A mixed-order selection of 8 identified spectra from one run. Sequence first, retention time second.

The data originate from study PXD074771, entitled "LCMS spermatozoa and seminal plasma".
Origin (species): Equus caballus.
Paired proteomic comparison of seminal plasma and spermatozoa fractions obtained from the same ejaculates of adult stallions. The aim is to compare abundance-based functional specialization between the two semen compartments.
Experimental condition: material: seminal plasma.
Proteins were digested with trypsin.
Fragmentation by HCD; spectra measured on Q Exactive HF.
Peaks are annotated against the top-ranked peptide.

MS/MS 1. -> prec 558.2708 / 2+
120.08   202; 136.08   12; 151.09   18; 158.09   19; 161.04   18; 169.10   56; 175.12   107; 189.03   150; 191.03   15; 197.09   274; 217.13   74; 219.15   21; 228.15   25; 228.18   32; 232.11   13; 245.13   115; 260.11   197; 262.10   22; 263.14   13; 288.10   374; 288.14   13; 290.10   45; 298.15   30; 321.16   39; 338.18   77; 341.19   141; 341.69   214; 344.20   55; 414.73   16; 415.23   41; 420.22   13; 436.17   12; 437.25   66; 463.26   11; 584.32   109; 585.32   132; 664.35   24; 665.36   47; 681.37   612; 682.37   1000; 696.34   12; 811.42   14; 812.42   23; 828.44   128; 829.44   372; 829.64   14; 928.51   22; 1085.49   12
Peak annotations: immonium F 120.08; immonium Y 136.08; y1-NH3 158.09; a1 161.04; y1 175.12; b1 189.03; int. FP-CO 217.13; int. FP 245.13; a2 260.11; int. VY 263.14; b2 288.10; y2-NH3 321.16; y2 338.18; y5++ 341.19; int. VFP 344.20; y6++ 414.73; y3-NH3 420.22; y3 437.25; y4 584.32; y5 681.37; y6-NH3 811.42; y6 828.44
Proposed sequence: [+27.9949]-C[+57.0215]VFPFVYR
Conf.: 90%
Recorded at 47.4 min

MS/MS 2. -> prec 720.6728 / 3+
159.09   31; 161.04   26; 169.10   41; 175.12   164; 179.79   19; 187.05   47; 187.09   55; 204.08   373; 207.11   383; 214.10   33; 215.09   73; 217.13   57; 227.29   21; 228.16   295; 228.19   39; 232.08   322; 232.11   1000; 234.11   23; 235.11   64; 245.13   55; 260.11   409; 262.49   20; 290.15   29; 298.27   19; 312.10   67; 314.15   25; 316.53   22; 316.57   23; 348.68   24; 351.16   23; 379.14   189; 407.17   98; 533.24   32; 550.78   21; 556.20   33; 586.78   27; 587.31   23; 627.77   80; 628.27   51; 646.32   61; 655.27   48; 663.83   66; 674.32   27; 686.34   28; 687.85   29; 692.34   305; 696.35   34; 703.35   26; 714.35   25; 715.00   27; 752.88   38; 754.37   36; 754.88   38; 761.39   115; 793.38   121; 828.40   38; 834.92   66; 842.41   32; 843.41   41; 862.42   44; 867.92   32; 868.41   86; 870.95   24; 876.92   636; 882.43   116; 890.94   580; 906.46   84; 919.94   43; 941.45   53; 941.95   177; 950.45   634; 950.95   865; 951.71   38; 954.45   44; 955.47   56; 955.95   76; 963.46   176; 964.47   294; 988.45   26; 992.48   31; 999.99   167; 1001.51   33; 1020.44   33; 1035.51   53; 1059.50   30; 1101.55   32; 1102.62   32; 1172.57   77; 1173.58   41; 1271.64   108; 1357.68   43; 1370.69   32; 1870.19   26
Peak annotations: y1 175.12; a2 207.11; b2 235.11; y2 290.15; y4 533.24; y9++ 586.78; b11++ 627.77; y5 646.32; precursor-NH3+++ 715.00; y6 793.38; y14++ 862.42; y7 906.46; y15++ 919.94; y16-H2O++ 954.45; y16++ 963.46; b9 988.45; y8 1035.51; y9 1172.57; y10 1271.64; y11 1370.69
Proposed sequence: SFSDSEHVVHEIFINEDR
Conf.: 99%
Recorded at 35.7 min

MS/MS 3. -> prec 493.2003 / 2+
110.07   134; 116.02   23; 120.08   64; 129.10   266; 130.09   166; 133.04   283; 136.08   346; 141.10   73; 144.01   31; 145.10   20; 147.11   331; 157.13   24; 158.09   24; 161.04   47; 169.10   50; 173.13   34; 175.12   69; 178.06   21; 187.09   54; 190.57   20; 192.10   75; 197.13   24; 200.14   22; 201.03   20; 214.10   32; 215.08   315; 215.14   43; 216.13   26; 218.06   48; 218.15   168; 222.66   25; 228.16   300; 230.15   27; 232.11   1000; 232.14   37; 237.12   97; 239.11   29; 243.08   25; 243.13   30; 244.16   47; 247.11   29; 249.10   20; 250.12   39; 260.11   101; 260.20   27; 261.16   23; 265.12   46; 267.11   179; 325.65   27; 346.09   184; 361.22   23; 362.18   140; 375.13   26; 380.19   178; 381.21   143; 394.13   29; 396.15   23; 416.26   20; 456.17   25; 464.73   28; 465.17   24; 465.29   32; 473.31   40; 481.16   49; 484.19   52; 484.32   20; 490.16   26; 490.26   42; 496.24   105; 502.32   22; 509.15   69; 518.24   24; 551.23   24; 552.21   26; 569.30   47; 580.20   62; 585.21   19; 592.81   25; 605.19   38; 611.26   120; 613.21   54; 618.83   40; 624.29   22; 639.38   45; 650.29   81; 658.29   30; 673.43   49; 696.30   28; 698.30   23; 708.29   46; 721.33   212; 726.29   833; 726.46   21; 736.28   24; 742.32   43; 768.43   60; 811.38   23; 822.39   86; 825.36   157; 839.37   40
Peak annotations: y1-H2O 129.10; y1-NH3 130.09; a1 133.04; immonium Y 136.08; y1 147.11; y2-H2O 200.14; y2 218.15; a2 232.11; b2 260.11; int. DDD 346.09; b3 375.13; y3 381.21; int. DDY 394.13; precursor-H2O++ 484.19; b4 490.16; y4 496.24; int. DDDY 509.15; b5 605.19; y5 611.26; y6-H2O 708.29; y6 726.29; y7 825.36
Proposed sequence: C[+57.0215]VDDDYAK
Conf.: 99%
Recorded at 14.7 min

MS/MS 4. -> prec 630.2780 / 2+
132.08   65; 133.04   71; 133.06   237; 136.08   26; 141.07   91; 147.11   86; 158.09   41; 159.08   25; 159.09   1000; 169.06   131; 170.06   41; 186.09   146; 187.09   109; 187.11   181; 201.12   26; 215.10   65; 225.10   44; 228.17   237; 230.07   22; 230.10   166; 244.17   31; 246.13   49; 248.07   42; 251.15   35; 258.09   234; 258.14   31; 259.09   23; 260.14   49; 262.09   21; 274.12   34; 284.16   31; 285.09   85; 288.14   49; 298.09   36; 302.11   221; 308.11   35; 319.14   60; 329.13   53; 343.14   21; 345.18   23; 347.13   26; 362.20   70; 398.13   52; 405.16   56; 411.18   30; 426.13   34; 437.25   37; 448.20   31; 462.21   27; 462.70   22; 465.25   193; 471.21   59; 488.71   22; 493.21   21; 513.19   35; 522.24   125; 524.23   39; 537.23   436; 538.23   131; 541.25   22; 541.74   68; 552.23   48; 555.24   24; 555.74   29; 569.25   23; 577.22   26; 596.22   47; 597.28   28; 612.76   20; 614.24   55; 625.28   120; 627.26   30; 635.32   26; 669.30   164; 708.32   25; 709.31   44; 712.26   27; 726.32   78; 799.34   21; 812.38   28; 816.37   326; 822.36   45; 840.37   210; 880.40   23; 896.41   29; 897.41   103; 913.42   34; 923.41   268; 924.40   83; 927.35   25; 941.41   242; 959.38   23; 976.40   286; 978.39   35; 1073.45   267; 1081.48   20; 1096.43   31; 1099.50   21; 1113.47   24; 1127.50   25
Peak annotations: immonium C(cam) 133.04; y1 133.06; immonium W 159.09; a2 187.11; b2 215.10; y2-NH3 302.11; y2 319.14; a4 437.25; b8-H2O++ 462.21; b8-NH3++ 462.70; b4 465.25; b8++ 471.21; int. HC[+57.0215]TN 513.19; b9-H2O++ 555.24; b9-NH3++ 555.74; a5 597.28; b5 625.28; b6 726.32; b7-H2O 822.36; b7 840.37; a8 913.42; b8-H2O 923.41; b8-NH3 924.40; b8 941.41; a9 1099.50; b9 1127.50
Proposed sequence: DVLHC[+57.0215]TNTWN
Conf.: 99%
Recorded at 30.9 min

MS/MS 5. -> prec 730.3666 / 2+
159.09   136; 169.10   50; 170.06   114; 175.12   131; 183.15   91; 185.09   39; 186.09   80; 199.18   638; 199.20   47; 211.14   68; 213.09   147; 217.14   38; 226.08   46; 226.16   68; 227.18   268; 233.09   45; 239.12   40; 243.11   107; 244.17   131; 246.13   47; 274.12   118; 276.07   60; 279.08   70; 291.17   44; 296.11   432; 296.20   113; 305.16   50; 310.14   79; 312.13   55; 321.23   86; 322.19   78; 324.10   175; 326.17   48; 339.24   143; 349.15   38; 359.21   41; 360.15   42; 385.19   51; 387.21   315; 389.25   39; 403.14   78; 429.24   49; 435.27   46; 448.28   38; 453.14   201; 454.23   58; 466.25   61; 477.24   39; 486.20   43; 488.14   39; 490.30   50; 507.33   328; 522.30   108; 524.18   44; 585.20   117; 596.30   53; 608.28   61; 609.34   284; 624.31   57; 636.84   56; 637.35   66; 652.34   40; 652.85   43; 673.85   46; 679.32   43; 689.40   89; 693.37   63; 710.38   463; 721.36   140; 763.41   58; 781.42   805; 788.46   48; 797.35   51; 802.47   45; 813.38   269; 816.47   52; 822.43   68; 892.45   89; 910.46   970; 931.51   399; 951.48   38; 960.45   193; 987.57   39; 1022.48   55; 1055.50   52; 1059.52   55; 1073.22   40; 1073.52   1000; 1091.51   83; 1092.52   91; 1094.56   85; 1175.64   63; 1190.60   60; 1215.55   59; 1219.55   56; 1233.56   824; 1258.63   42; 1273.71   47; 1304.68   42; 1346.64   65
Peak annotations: y1 175.12; a2 199.18; b2 227.18; int. LC[+57.0215]-CO 246.13; int. LC[+57.0215] 274.12; int. C[+57.0215]Y-CO 296.11; y2-NH3 305.16; y2 322.19; int. C[+57.0215]Y 324.10; a3 359.21; b3 387.21; y3 435.27; int. C[+57.0215]YE 453.14; y4 522.30; int. C[+57.0215]YEA 524.18; y10-H2O++ 608.28; y5 609.34; b5 679.32; y6 710.38; precursor-H2O++ 721.36; y7-H2O 763.41; y7 781.42; y8-H2O 892.45; y8 910.46; y9-H2O 1055.50; y9 1073.52; y10-H2O 1215.55; y10 1233.56; y11 1346.64
Proposed sequence: LLC[+57.0215]YEATSSLFR
Conf.: 99%
Recorded at 38.5 min

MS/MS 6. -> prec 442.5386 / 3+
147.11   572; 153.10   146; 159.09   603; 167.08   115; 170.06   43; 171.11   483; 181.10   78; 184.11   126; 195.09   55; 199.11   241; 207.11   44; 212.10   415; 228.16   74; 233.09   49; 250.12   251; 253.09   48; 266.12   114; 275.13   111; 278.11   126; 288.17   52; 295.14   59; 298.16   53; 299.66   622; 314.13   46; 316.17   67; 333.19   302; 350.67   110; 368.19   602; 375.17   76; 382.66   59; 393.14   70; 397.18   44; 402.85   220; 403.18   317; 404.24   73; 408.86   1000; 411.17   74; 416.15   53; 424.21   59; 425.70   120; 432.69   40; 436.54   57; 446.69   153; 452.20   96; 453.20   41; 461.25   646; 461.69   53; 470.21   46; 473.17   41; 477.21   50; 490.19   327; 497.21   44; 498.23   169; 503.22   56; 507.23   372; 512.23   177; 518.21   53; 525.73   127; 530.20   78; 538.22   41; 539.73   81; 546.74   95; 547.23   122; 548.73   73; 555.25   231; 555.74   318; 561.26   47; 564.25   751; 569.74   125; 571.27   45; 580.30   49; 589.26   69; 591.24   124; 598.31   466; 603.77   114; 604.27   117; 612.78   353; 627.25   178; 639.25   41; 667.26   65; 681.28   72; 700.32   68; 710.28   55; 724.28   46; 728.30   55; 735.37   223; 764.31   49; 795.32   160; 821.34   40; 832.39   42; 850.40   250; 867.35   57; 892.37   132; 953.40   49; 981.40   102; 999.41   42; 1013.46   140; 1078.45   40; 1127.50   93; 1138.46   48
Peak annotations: y1 147.11; immonium W 159.09; a2 171.11; b2-H2O 181.10; int. PN-CO 184.11; int. HG 195.09; b2 199.11; int. PN 212.10; int. NY-CO 250.12; int. DH 253.09; int. HGA 266.12; int. HH 275.13; int. NY 278.11; b3-H2O 295.14; y5++ 299.66; y2-NH3 316.17; y2 333.19; y6++ 368.19; int. PNY 375.17; int. NYD 393.14; int. HHGA 403.18; y10+++ 408.86; y7++ 425.70; precursor-H2O+++ 436.54; int. HGAW 452.20; y4 461.25; b8++ 461.69; int. PNYD 490.19; b9++ 497.21; y8-H2O++ 498.23; y8++ 507.23; int. NYDH 530.20; y9-H2O++ 555.25; y9-NH3++ 555.74; y9++ 564.25; b5 591.24; y5 598.31; y10-H2O++ 603.77; y10-H2O++ isotope 604.27; y10++ 612.78; int. PNYDH 627.25; b6 728.30; y6 735.37; int. PNYDHH 764.31; y7-H2O 832.39; y7 850.40; y8 1013.46; y9 1127.50
Proposed sequence: TPNYDHHGAWK
Conf.: 99%
Recorded at 16.5 min

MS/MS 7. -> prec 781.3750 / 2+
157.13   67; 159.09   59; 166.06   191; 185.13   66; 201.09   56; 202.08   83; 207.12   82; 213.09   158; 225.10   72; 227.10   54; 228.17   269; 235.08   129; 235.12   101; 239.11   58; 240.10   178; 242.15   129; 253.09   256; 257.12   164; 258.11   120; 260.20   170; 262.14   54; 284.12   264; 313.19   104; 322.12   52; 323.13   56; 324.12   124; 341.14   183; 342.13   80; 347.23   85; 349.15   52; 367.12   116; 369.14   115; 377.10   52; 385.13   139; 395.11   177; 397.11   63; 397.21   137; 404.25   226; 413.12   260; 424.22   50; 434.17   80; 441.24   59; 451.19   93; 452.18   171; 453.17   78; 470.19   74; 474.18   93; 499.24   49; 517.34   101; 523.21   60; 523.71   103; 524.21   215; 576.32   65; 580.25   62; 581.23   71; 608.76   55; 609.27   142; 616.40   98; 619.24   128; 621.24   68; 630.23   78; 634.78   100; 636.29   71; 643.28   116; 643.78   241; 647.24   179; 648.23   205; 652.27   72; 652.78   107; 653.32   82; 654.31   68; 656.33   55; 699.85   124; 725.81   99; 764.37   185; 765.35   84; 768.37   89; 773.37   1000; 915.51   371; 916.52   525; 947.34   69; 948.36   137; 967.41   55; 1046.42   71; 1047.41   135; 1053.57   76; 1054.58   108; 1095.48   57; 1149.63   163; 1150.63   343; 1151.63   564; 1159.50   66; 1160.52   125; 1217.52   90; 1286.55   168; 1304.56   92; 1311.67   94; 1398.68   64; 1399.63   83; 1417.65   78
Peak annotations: b1 166.06; a2 225.10; b2-H2O 235.08; b2 253.09; y2 260.20; y3 347.23; a3 385.13; y4 404.25; y5 517.34; b9++ 523.21; y6 616.40; a5 619.24; b5 647.24; y9 915.51; y11 1149.63
Proposed sequence: [+27.9949]-HSC[+57.0215]PHPSDVLGSLK
Conf.: 85%
Recorded at 28.0 min

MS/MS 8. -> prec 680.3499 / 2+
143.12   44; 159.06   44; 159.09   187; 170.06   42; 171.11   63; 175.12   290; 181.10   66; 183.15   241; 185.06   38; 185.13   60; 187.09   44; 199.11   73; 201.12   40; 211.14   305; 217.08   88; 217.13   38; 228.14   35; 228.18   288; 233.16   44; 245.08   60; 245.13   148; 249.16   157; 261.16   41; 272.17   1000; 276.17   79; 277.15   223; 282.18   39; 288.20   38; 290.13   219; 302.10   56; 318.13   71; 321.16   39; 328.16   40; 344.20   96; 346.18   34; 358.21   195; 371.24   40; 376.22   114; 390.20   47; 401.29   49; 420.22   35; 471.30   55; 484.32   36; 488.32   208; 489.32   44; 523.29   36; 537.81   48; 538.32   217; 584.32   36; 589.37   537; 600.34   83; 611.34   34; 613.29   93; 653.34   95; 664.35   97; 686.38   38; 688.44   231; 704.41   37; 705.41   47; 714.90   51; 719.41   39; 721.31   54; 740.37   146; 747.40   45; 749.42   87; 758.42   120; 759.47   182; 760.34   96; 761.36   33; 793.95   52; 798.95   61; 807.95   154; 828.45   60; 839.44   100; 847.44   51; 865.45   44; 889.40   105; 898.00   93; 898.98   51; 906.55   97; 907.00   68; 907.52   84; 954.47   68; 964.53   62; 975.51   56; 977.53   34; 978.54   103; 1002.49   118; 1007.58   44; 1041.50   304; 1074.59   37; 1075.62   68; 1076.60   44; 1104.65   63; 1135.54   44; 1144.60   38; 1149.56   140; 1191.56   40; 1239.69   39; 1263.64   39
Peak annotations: y1 175.12; a2 183.15; b2 211.14; y2 272.17; b3 358.21; int. FLE 390.20; b4 471.30; b5 600.34; y5 613.29; a6 719.41; b6 747.40; y7 889.40; y8 1002.49; y9 1149.56
Proposed sequence: PLFLEFPEDPR
Conf.: 99%
Recorded at 42.1 min